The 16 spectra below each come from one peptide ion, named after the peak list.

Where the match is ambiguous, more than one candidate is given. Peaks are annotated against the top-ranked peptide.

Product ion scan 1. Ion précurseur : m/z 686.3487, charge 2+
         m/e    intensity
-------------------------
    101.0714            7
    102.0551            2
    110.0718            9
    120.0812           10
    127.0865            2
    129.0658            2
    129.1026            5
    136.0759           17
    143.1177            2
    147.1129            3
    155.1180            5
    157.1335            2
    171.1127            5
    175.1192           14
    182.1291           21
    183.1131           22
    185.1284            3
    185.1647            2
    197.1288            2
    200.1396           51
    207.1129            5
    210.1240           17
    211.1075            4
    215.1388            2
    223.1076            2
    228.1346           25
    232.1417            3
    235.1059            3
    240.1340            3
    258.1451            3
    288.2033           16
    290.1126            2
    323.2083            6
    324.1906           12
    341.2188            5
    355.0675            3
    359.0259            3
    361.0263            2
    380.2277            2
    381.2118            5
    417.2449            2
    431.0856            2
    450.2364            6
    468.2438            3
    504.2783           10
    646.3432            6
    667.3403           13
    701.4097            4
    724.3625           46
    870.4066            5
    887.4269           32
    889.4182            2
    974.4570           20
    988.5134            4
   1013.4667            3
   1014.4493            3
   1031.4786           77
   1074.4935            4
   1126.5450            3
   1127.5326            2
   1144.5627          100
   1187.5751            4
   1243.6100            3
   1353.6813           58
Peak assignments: 175.1192 is y1, 288.2033 is y2, 417.2449 is y3, 504.2783 is y4, 667.3403 is y5, 724.3625 is y6, 887.4269 is y7, 974.4570 is y8, 1031.4786 is y9, 1144.5627 is y10, 228.1346 is b2, 341.2188 is b3, 870.4066 is y7-17, 1013.4667 is y9-18, 1014.4493 is y9-17, 1126.5450 is y10-18, 1127.5326 is y10-17, 210.1240 is b2-18, 211.1075 is b2-17, 323.2083 is b3-18, 324.1906 is b3-17, 380.2277 is b4-18, 381.2118 is b4-17, 468.2438 is b5-17, 101.0714 is a1, 200.1396 is a2, 143.1177 is LG-28 internal, 171.1127 is LG internal, 240.1340 is LGS-18 internal, 258.1451 is LGS internal, 102.0551 is immonium E, 136.0759 is immonium Y
Putative peptide: QVLGSYGYSEIR, 0.99
Precursor error: -0.1 ppm | Backbone bonds with an ion: 10 of 11 | Source protein: Histidine--tRNA ligase (hisS, A0AB37VKT9)

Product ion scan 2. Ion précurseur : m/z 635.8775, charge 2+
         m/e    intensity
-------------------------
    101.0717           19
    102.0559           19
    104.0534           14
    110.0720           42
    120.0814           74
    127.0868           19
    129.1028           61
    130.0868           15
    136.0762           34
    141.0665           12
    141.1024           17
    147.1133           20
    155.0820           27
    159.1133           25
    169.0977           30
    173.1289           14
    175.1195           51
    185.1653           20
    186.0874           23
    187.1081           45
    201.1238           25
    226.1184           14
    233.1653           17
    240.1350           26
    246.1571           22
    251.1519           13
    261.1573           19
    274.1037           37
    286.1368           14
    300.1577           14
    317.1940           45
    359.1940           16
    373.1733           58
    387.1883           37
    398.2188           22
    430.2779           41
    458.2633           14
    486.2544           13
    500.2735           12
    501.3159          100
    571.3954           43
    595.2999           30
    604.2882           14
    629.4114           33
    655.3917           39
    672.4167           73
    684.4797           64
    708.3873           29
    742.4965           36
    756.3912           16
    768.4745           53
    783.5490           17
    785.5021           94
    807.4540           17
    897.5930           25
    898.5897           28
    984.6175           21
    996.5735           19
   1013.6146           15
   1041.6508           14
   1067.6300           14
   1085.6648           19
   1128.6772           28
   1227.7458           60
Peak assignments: 175.1195 is y1, 571.3954 is y5, 684.4797 is y6, 783.5490 is y7, 897.5930 is y8, 984.6175 is y9, 1085.6648 is y10, 186.0874 is b2, 898.5897 is y8 M+1
Putative peptide: ANTSNVIGLILR, 0.90
Precursor error: -0.0 ppm | Backbone bonds with an ion: 7 of 11 | Source protein: Mal regulon transcriptional regulator MalI (malI, A0A7H8UKV0)

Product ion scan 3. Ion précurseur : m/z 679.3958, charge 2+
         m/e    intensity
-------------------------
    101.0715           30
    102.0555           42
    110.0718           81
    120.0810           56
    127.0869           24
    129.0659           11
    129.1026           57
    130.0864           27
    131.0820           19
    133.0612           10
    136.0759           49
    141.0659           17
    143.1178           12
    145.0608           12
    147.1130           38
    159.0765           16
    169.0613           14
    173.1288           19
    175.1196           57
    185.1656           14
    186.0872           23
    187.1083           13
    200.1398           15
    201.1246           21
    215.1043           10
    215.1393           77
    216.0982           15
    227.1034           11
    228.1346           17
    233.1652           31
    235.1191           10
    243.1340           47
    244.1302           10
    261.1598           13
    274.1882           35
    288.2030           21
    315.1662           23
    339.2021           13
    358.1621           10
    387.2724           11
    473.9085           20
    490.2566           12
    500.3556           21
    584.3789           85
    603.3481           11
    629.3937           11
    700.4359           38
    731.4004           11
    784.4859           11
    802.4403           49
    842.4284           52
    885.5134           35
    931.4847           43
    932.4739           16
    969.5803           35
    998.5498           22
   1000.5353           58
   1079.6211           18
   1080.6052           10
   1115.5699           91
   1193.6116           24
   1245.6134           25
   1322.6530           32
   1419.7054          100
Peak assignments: 147.1130 is y1, 584.3789 is y5, 784.4859 is y7, 969.5803 is y9, 261.1598 is b2, 129.1026 is y1-18, 130.0864 is y1-17, 1079.6211 is y10-18, 1080.6052 is y10-17, 233.1652 is a2, 101.0715 is immonium Q, 120.0810 is immonium F
Putative peptide: IFQGQTVPQIVK, 0.90
Precursor error: +0.4 ppm | Backbone bonds with an ion: 5 of 11

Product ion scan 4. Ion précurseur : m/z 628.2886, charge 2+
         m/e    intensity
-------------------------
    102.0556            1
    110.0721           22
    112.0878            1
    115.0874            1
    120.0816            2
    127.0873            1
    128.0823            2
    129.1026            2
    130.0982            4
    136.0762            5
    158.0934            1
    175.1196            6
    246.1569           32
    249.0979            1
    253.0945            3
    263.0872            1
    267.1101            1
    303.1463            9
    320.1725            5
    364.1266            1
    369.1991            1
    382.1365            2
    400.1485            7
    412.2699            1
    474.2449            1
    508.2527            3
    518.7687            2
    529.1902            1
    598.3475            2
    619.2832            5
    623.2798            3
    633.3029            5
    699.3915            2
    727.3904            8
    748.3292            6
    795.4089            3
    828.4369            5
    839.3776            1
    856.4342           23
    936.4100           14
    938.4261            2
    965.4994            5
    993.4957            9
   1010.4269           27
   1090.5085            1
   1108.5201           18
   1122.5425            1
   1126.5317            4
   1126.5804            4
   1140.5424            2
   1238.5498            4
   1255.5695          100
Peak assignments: 263.0872 is y2, 400.1485 is y3, 529.1902 is y4, 412.2699 is b4, 598.3475 is b5, 727.3904 is b6, 856.4342 is b7, 993.4957 is b8, 1108.5201 is b9, 382.1365 is y3-18, 1010.4269 is y8-18, 1090.5085 is b9-18, 699.3915 is a6, 828.4369 is a7, 965.4994 is a8, 619.2832 is precursor-18^2, 1255.5695 is precursor, 102.0556 is immonium E, 110.0721 is immonium H, 112.0878 is immonium R-17
Putative peptide: RALAWEEHDE, 0.95
Precursor error: -0.2 ppm | Backbone bonds with an ion: 6 of 9 | Source protein: Glycerol kinase (glpK, A0ABD0BJI0)

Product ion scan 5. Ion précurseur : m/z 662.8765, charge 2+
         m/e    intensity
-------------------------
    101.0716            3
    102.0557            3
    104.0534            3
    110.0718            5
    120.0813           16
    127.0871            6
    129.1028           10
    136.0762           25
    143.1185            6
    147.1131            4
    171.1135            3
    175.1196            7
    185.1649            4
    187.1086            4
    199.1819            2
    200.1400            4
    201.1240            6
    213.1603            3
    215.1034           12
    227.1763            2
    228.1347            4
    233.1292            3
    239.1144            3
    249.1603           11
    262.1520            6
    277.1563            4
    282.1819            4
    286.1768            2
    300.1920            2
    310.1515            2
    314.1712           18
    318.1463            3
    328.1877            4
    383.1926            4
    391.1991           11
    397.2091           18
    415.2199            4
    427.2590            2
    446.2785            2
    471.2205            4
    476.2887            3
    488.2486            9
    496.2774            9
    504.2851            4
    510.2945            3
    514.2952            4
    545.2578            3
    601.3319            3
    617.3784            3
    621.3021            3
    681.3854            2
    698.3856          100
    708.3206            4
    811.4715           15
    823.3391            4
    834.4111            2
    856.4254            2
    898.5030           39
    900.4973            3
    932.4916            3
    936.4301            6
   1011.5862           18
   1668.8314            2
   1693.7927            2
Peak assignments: 175.1196 is y1, 262.1520 is y2, 391.1991 is y3, 488.2486 is y4, 601.3319 is y5, 698.3856 is y6, 811.4715 is y7, 898.5030 is y8, 1011.5862 is y9, 215.1034 is b2, 314.1712 is b3, 427.2590 is b4, 471.2205 is y4-17, 496.2774 is b5-18, 187.1086 is a2, 286.1768 is a3, 185.1649 is VL-28 internal, 201.1240 is LS internal, 213.1603 is VL internal, 282.1819 is VLS-18 internal, 300.1920 is VLS internal, 328.1877 is DVL internal, 415.2199 is DVLS internal, 102.0557 is immonium E
Putative peptide: VDVLSLPLPESR, 0.99
Precursor error: -1.0 ppm | Backbone bonds with an ion: 10 of 11 | Source protein: UDP-N-acetylglucosamine--N-acetylmuramyl-(pentapeptide) pyrophosphoryl-undecaprenol N-acetylglucosamine transferase (murG, A0A7H8U953)

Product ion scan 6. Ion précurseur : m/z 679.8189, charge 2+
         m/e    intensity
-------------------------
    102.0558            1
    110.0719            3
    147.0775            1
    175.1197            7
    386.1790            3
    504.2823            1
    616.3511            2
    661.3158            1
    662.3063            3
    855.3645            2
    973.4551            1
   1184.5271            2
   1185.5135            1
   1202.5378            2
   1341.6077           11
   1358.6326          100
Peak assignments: 175.1197 is y1, 504.2823 is y4, 973.4551 is y8, 1202.5378 is y10, 386.1790 is b3, 855.3645 is b7, 1184.5271 is b10, 1185.5135 is y10-17, 1358.6326 is precursor, 102.0558 is immonium E
Putative peptide: RNDENPEITDR, 0.90
Precursor error: +0.8 ppm | Backbone bonds with an ion: 4 of 10

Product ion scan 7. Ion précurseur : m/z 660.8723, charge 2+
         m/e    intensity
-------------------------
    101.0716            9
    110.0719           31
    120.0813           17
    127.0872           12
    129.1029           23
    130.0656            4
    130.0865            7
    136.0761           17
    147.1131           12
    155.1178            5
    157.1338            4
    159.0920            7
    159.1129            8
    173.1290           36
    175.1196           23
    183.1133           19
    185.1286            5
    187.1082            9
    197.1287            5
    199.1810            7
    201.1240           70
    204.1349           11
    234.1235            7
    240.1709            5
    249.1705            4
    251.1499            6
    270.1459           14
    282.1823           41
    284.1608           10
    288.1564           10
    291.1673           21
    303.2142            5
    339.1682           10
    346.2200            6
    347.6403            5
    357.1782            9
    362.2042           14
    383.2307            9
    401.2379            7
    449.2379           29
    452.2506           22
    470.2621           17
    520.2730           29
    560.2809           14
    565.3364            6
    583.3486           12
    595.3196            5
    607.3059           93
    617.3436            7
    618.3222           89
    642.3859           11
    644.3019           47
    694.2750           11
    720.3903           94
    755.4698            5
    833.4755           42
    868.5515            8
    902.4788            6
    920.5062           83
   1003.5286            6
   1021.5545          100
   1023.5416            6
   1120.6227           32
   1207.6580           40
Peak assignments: 147.1131 is y1, 204.1349 is y2, 291.1673 is y3, 362.2042 is y4, 449.2379 is y5, 520.2730 is y6, 607.3059 is y7, 720.3903 is y8, 833.4755 is y9, 920.5062 is y10, 1021.5545 is y11, 1120.6227 is y12, 1207.6580 is y13, 201.1240 is b2, 401.2379 is b4, 129.1029 is y1-18, 130.0865 is y1-17, 187.1082 is y2-17, 183.1133 is b2-18, 282.1823 is b3-18, 383.2307 is b4-18, 470.2621 is b5-18, 583.3486 is b6-18, 173.1290 is a2, 270.1459 is SVT-18 internal, 288.1564 is SVT internal
Putative peptide: ISVTSLLSASASGK, 0.99
Precursor error: +0.3 ppm | Backbone bonds with an ion: 13 of 13 | Source protein: Aspartate-semialdehyde dehydrogenase (HWQ14_11910, A0A7H8UEE9)

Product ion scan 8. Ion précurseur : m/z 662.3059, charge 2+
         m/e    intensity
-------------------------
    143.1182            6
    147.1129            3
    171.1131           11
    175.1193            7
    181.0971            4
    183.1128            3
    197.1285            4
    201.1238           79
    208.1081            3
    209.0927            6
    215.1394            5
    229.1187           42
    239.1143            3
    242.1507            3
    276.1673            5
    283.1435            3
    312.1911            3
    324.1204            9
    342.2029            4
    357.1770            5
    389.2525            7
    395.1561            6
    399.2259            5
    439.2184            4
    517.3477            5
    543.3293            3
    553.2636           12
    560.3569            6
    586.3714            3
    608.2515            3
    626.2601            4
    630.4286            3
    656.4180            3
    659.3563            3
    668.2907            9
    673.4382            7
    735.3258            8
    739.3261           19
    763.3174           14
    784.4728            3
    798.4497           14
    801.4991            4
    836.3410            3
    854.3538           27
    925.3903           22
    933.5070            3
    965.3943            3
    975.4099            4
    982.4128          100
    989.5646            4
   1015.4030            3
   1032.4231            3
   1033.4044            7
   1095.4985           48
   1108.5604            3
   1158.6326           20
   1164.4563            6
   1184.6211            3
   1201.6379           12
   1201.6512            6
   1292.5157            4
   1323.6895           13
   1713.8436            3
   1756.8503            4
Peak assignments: 147.1129 is y1, 439.2184 is y3, 553.2636 is y4, 668.2907 is y5, 739.3261 is y6, 854.3538 is y7, 925.3903 is y8, 982.4128 is y9, 1095.4985 is y10, 229.1187 is b2, 342.2029 is b3, 399.2259 is b4, 836.3410 is y7-18, 965.3943 is y9-17, 201.1238 is a2, 143.1182 is LG-28 internal, 171.1131 is LG internal, 242.1507 is LGA internal, 357.1770 is LGAD internal
Putative peptide: DILGADADNYEK, 0.99
Precursor error: -1.3 ppm | Backbone bonds with an ion: 9 of 11 | Source protein: Isoleucine--tRNA ligase (ileS, A0A7H8U9I7)

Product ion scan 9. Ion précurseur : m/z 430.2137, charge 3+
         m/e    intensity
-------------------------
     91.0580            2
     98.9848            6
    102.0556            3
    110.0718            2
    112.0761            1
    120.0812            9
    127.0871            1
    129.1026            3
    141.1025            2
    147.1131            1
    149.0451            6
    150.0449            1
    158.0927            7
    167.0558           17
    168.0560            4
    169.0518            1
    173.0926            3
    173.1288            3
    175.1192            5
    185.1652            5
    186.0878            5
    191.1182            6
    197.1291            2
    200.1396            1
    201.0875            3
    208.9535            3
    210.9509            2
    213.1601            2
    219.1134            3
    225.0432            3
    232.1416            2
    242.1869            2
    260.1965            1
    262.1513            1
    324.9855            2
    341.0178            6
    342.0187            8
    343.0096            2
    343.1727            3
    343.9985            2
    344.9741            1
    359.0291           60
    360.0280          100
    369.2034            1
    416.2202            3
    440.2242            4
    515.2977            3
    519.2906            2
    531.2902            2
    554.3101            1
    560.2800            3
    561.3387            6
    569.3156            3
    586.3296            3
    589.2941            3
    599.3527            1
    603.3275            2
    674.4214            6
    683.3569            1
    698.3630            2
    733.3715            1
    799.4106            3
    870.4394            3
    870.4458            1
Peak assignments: 175.1192 is y1, 232.1416 is y2, 369.2034 is y3, 569.3156 is y5, 698.3630 is y6, 799.4106 is y7, 870.4458 is y8, 219.1134 is b2, 158.0927 is y1-17, 191.1182 is a2, 262.1513 is a3, 102.0556 is immonium E, 110.0718 is immonium H, 120.0812 is immonium F
Putative peptide: AFAEATESLHGR, 0.90
Precursor error: -1.2 ppm | Backbone bonds with an ion: 8 of 11 | Source protein: Negative modulator of initiation of replication (seqA, A0AB37VDV2)

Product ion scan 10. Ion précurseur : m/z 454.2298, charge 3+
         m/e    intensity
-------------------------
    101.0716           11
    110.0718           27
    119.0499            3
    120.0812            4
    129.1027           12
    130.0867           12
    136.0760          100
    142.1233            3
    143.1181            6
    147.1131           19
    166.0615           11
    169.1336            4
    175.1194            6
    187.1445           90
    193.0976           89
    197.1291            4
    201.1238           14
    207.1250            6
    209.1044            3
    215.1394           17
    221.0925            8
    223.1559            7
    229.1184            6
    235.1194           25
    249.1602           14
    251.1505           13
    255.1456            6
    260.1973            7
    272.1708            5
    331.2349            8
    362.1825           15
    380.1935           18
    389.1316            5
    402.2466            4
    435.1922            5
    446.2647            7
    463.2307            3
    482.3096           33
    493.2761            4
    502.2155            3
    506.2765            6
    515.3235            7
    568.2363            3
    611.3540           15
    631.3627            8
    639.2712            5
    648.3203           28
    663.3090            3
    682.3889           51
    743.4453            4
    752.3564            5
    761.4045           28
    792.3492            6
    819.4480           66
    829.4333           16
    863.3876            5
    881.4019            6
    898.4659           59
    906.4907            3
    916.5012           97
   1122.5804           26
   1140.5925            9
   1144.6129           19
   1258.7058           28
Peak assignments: 147.1131 is y1, 260.1973 is y2, 331.2349 is y3, 446.2647 is y4, 648.3203 is y6, 761.4045 is y7, 898.4659 is y8, 506.2765 is y9^2, 1140.5925 is y10, 221.0925 is b2, 129.1027 is y1-18, 130.0867 is y1-17, 1122.5804 is y10-18, 193.0976 is a2, 362.1825 is EIH-18 internal, 380.1935 is EIH internal, 389.1316 is SDDA internal, 493.2761 is EIHI internal, 110.0718 is immonium H, 136.0760 is immonium Y
Putative peptide: GYEIHISDDALK, 0.99
Precursor error: +0.4 ppm | Backbone bonds with an ion: 9 of 11

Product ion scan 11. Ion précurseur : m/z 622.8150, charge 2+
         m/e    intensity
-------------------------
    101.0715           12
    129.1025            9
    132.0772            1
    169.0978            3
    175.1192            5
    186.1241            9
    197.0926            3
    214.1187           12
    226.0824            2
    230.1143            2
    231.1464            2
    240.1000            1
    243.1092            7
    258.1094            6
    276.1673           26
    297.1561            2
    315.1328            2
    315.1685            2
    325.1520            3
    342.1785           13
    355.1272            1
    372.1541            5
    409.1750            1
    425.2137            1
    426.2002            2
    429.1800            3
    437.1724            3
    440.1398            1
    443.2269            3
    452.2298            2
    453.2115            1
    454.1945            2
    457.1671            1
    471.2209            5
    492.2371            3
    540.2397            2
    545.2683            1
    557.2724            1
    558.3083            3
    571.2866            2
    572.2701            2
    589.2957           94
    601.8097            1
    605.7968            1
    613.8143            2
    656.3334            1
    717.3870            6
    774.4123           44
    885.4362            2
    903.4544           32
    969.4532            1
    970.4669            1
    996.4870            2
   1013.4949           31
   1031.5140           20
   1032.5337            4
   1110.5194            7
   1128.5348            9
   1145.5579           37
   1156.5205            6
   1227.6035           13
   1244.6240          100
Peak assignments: 175.1192 is y1, 276.1673 is y2, 492.2371 is y4, 589.2957 is y5, 717.3870 is y6, 774.4123 is y7, 903.4544 is y8, 452.2298 is y8^2, 1031.5140 is y9, 1145.5579 is y10, 214.1187 is b2, 342.1785 is b3, 471.2209 is b4, 656.3334 is b6, 571.2866 is y5-18, 572.2701 is y5-17, 885.4362 is y8-18, 443.2269 is y8-18^2, 1013.4949 is y9-18, 1128.5348 is y10-17, 197.0926 is b2-17, 325.1520 is b3-17, 453.2115 is b4-18, 454.1945 is b4-17, 186.1241 is a2, 613.8143 is precursor-18^2, 1244.6240 is precursor, 230.1143 is QE-28 internal, 240.1000 is QE-18 internal, 243.1092 is NQ internal, 258.1094 is QE internal, 297.1561 is EGK-18 internal, 315.1328 is QEG internal, 315.1685 is EGK internal, 372.1541 is NQE internal, 101.0715 is immonium Q
Putative peptide: VNQEGKPSETR, 0.99
Precursor error: -0.2 ppm | Backbone bonds with an ion: 9 of 10

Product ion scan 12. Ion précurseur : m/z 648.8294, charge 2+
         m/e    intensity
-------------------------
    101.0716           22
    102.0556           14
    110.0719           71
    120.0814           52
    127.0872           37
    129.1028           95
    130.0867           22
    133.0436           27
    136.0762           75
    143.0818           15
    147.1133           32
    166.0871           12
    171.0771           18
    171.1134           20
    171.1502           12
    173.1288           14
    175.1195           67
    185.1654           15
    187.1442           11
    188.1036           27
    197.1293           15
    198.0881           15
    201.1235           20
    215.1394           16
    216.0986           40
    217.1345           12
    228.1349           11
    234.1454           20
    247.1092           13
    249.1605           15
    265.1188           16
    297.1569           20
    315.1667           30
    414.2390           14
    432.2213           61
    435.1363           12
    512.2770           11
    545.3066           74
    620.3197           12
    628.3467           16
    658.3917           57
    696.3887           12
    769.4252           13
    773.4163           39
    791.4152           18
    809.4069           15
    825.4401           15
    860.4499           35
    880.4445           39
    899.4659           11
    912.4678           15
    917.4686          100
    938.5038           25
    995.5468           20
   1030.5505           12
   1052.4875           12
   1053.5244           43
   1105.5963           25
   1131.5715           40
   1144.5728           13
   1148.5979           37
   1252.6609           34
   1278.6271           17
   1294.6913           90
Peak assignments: 147.1133 is y1, 512.2770 is y4, 696.3887 is y6, 825.4401 is y7, 995.5468 is y9, 620.3197 is y11^2, 129.1028 is y1-18, 130.0867 is y1-17, 127.0872 is a2, 102.0556 is immonium E, 136.0762 is immonium Y
Putative peptide: GPM(ox)GLEALTTYK, 0.85
Precursor error: +0.9 ppm | Backbone bonds with an ion: 6 of 11

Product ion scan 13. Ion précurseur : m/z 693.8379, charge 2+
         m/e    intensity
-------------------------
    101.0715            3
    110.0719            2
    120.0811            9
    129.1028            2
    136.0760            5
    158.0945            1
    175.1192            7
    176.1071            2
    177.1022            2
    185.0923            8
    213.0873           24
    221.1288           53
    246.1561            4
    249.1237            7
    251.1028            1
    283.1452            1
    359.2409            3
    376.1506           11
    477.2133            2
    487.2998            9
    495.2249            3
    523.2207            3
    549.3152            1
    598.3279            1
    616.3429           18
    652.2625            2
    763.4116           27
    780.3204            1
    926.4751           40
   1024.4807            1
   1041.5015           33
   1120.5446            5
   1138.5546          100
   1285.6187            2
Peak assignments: 175.1192 is y1, 246.1561 is y2, 359.2409 is y3, 487.2998 is y4, 616.3429 is y5, 763.4116 is y6, 926.4751 is y7, 1041.5015 is y8, 1138.5546 is y9, 1285.6187 is y10, 249.1237 is b2, 158.0945 is y1-17, 598.3279 is y5-18, 1024.4807 is y8-17, 1120.5446 is y9-18, 221.1288 is a2, 185.0923 is PD-28 internal, 213.0873 is PD internal, 376.1506 is PDY internal, 523.2207 is FPDY internal, 652.2625 is PDYFE internal, 780.3204 is PDYFEQ internal, 101.0715 is immonium Q, 120.0811 is immonium F, 136.0760 is immonium Y
Putative peptide: TFPDYFEQLAR, 0.99
Precursor error: -0.2 ppm | Backbone bonds with an ion: 10 of 10 | Source protein: 3-phosphoshikimate 1-carboxyvinyltransferase (aroA, A0AAW6S159)

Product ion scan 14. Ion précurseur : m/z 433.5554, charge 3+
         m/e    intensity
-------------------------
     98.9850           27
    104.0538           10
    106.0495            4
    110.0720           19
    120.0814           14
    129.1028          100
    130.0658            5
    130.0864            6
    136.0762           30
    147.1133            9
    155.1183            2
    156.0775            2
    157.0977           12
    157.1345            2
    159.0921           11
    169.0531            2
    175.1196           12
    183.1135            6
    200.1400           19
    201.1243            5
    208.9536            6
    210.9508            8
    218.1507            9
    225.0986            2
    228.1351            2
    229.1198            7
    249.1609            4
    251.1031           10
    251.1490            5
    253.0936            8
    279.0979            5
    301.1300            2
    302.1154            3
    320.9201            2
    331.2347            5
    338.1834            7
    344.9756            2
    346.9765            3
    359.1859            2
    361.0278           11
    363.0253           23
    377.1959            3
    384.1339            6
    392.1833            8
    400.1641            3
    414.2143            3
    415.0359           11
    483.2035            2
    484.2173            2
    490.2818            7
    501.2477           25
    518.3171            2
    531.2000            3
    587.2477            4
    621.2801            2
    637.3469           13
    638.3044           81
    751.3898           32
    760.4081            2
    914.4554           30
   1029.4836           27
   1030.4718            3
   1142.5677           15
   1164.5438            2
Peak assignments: 175.1196 is y1, 338.1834 is y2, 501.2477 is y3, 638.3044 is y4, 751.3898 is y5, 914.4554 is y6, 1029.4836 is y7, 1142.5677 is y8, 157.0977 is b2, 484.2173 is y3-17, 621.2801 is y4-17, 129.1028 is a2, 201.1243 is LD-28 internal, 229.1198 is LD internal, 251.1031 is DY-28 internal, 251.1490 is LH internal, 279.0979 is DY internal, 301.1300 is HY internal, 392.1833 is LDY internal, 414.2143 is YLH internal, 110.0720 is immonium H, 136.0762 is immonium Y
Putative peptide: GVLDYLHYYR, 0.99
Precursor error: -0.9 ppm | Backbone bonds with an ion: 8 of 9

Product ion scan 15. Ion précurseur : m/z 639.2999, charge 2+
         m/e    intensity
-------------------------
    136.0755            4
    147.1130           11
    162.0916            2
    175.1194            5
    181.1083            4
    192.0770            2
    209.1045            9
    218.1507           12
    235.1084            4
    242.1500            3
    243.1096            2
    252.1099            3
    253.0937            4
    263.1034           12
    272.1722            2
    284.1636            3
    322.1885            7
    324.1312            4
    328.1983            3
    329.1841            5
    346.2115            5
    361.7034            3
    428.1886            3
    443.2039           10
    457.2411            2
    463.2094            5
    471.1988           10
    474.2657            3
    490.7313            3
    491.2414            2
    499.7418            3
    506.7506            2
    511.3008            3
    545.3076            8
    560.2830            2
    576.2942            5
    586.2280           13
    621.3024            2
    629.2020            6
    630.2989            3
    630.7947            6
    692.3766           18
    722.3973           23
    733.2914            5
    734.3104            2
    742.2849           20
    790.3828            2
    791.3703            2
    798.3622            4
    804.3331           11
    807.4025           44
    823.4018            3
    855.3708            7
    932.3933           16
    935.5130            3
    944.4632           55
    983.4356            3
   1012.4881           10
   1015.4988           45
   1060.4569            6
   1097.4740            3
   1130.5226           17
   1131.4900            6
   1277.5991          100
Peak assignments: 147.1130 is y1, 218.1507 is y2, 346.2115 is y3, 474.2657 is y4, 545.3076 is y5, 692.3766 is y6, 807.4025 is y7, 944.4632 is y8, 1015.4988 is y9, 1130.5226 is y10, 263.1034 is b2, 471.1988 is b4, 586.2280 is b5, 733.2914 is b6, 804.3331 is b7, 932.3933 is b8, 1060.4569 is b9, 1131.4900 is b10, 328.1983 is y3-18, 329.1841 is y3-17, 457.2411 is y4-17, 790.3828 is y7-17, 499.7418 is y9-17^2, 235.1084 is a2, 443.2039 is a4, 630.2989 is precursor-18^2, 630.7947 is precursor-17^2, 1277.5991 is precursor, 181.1083 is AH-28 internal, 209.1045 is AH internal, 253.0937 is HD internal, 324.1312 is DAH internal
Putative peptide: FDAHDFAQQAK, 0.99
Precursor error: +1.2 ppm | Backbone bonds with an ion: 10 of 10 | Source protein: UDP-N-acetylmuramoyl-tripeptide--D-alanyl-D-alanine ligase (murF, A0A7H8U9D9)

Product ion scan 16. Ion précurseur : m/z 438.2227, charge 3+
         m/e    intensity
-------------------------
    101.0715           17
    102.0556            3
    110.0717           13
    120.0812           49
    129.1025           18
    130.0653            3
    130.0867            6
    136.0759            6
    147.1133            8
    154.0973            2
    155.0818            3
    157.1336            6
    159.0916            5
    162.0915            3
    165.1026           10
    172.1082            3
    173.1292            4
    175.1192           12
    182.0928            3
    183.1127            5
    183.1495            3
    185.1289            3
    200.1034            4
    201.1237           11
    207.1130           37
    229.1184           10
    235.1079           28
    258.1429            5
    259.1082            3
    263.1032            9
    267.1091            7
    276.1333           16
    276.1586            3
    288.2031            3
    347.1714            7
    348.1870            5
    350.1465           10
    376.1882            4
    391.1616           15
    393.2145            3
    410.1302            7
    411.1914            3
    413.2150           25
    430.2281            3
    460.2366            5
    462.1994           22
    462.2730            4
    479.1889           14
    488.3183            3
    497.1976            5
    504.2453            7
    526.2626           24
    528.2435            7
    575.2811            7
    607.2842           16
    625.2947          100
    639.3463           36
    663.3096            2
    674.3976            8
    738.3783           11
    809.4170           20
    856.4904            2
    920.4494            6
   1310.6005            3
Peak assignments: 147.1133 is y1, 276.1586 is y2, 413.2150 is y3, 207.1130 is y3^2, 528.2435 is y4, 625.2947 is y5, 738.3783 is y6, 809.4170 is y7, 229.1184 is b2, 376.1882 is b3, 504.2453 is b4, 575.2811 is b5, 129.1025 is y1-18, 130.0867 is y1-17, 258.1429 is y2-18, 607.2842 is y5-18, 920.4494 is y8-17, 460.2366 is y8-18^2, 201.1237 is a2, 157.1336 is AL-28 internal, 172.1082 is QA-28 internal, 185.1289 is AL internal, 200.1034 is QA internal, 235.1079 is DF-28 internal, 263.1032 is DF internal, 267.1091 is HE internal, 276.1333 is FQ internal, 347.1714 is FQA internal, 350.1465 is PDH internal, 391.1616 is DFQ internal, 462.1994 is DFQA internal, 479.1889 is PDHE internal, 101.0715 is immonium Q, 102.0556 is immonium E, 110.0717 is immonium H, 120.0812 is immonium F
Putative peptide: IDFQALPDHEK, 0.99
Precursor error: +0.3 ppm | Backbone bonds with an ion: 9 of 10 | Source protein: Ribonucleoside-diphosphate reductase 1 subunit beta (nrdB, A0A144HC79)

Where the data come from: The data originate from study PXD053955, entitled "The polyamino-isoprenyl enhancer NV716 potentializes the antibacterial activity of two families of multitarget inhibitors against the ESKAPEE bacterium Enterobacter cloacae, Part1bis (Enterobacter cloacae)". organism=Enterobacter cloacae. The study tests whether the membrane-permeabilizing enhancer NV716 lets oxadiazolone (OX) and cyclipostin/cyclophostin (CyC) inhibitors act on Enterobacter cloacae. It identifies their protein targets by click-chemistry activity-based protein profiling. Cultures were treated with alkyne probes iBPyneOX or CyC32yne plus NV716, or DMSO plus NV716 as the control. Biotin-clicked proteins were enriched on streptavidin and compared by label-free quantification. The proteins were cleaved with trypsin. The instrument in this experiment was Q Exactive Plus. Where isotope peaks gave a fragment's charge, it was converted to its singly charged m/z.